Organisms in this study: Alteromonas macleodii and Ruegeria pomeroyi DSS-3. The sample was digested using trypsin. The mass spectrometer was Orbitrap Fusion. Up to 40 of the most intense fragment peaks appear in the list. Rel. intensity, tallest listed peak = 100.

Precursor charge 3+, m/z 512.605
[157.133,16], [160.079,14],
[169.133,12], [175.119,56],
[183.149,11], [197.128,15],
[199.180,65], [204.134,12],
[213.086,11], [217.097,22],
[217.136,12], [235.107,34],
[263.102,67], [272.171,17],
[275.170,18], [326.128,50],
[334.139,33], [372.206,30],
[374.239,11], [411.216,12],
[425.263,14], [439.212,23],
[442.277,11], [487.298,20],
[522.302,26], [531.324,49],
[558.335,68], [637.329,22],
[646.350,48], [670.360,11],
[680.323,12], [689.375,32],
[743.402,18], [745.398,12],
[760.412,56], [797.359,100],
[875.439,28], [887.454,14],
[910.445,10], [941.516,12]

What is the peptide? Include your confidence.
MGHIPISGPDGSLVR
Estimated probability: 0.99

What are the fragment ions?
{"175.119": "y1", "531.324": "y5", "646.350": "y6", "743.402": "y7", "372.206": "y7^2", "887.454": "y9", "326.128": "b3", "439.212": "b4", "411.216": "a4"}
Probable co-eluting peptide: LIC[Carbamidomethyl]DTVFR, 2+, precursor 512.27. Ions: y4 522.302, y5 637.329, y6 797.359, y7 910.445